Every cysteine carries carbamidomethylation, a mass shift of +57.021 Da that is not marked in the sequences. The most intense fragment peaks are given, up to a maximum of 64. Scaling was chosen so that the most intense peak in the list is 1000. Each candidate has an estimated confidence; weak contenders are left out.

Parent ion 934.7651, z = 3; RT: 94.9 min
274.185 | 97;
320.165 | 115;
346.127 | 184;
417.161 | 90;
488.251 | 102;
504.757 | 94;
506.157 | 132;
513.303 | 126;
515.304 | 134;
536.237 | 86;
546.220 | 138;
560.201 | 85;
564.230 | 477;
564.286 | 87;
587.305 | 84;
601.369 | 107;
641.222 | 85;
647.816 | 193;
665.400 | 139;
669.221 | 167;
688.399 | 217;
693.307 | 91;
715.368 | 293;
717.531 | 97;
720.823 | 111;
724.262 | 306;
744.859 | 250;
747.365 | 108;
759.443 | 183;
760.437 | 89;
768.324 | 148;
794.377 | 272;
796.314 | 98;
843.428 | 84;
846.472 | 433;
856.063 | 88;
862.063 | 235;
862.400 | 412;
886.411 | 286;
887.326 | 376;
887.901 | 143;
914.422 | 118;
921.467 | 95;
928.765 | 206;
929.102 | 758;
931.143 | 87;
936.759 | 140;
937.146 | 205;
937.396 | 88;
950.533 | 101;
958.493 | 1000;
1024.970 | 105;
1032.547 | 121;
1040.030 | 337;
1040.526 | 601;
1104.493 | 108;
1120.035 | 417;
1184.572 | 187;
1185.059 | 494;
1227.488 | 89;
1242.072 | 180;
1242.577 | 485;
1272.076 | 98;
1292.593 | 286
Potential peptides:
* FATDECYPNLVQIFHDYNEWIK	90%
Calculated monoisotopic mass: 2801.2796 Da
Precursor mass error: -2.2 ppm
Intensity explained: 56%
Bonds covered: 8 of 21
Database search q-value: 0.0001
Measured neutral mass: 2801.273 Da
Explained peaks:
274.185 | 97 unknown;
320.165 | 115 b3;
346.127 | 184 int. TDE;
417.161 | 90 int. ATDE;
488.251 | 102 int. YPNL;
504.757 | 94 unknown;
506.157 | 132 int. TDEC;
513.303 | 126 unknown;
515.304 | 134 unknown;
536.237 | 86 a5;
546.220 | 138 b5-H2O;
560.201 | 85 unknown;
564.230 | 477 b5;
564.286 | 87 unknown;
587.305 | 84 unknown;
601.369 | 107 unknown;
641.222 | 85 unknown;
647.816 | 193 unknown;
665.400 | 139 int. PNLVQI;
669.221 | 167 unknown;
688.399 | 217 unknown;
693.307 | 91 unknown;
715.368 | 293 unknown;
717.531 | 97 unknown;
720.823 | 111 unknown;
724.262 | 306 b6;
744.859 | 250 unknown;
747.365 | 108 unknown;
759.443 | 183 unknown;
760.437 | 89 unknown;
768.324 | 148 unknown;
794.377 | 272 unknown;
796.314 | 98 unknown;
843.428 | 84 unknown;
846.472 | 433 unknown;
856.063 | 88 unknown;
862.063 | 235 y20³⁺;
862.400 | 412 y20³⁺ 13C;
886.411 | 286 unknown;
887.326 | 376 b7;
887.901 | 143 unknown;
914.422 | 118 unknown;
921.467 | 95 unknown;
928.765 | 206 p-H2O³⁺;
929.102 | 758 p-NH3³⁺;
931.143 | 87 unknown;
936.759 | 140 unknown;
937.146 | 205 unknown;
937.396 | 88 unknown;
950.533 | 101 unknown;
958.493 | 1000 y15²⁺;
1024.970 | 105 unknown;
1032.547 | 121 unknown;
1040.030 | 337 y16²⁺;
1040.526 | 601 y16²⁺ 13C;
1104.493 | 108 y8;
1120.035 | 417 y17²⁺;
1184.572 | 187 y18²⁺;
1185.059 | 494 unknown;
1227.488 | 89 unknown;
1242.072 | 180 y19²⁺;
1242.577 | 485 y19²⁺ 13C;
1272.076 | 98 b20²⁺;
1292.593 | 286 y20²⁺

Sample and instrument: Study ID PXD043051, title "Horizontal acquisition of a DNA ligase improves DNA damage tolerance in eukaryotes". Sample origin: Adineta vaga. Sample conditions: material: whole animal soluble protein extract. The sample was digested using trypsin. Instrument of acquisition: timsTOF Pro.